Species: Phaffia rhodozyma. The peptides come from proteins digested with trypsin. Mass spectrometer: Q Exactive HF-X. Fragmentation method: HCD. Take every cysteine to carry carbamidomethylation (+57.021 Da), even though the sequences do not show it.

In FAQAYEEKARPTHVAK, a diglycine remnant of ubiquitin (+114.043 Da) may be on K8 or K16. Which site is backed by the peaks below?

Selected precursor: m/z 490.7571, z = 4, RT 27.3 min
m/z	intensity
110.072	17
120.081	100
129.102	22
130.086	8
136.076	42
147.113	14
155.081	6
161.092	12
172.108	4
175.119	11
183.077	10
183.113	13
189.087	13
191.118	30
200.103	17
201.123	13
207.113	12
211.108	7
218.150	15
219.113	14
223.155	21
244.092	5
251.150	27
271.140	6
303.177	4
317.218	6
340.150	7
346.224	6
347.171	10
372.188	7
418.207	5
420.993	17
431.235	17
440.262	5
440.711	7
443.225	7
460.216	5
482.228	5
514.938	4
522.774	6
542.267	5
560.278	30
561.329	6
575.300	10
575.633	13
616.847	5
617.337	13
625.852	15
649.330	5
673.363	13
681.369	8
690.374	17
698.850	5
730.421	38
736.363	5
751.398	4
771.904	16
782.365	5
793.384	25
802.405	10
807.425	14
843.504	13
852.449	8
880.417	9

FAQAYEEK[GG]ARPTHVAK, with K8 as the site. Checked against y1 at 147.113, y2 at 218.150 and y3 at 317.218: K8 fits, no fit for K16.

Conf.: 99%
Peak identities:
110.072  Imm-H
120.081  Imm-F
129.102  y1-H2O
130.086  y1-NH3
136.076  Imm-Y
147.113  y1
172.108  internal AQ-CO
191.118  a2
200.103  internal AQ
201.123  y2-NH3
218.150  y2
219.113  b2
271.140  internal AQA
317.218  y3
347.171  b3
372.188  internal EK[GG]
418.207  b4
440.262  y8 2+
443.225  internal EK[GG]A
514.938  y12 3+
561.329  y9 2+
616.847  y10-H2O 2+
617.337  y10-NH3 2+
625.852  y10 2+
681.369  y11-H2O 2+
690.374  y11 2+
771.904  y12 2+
807.425  y13 2+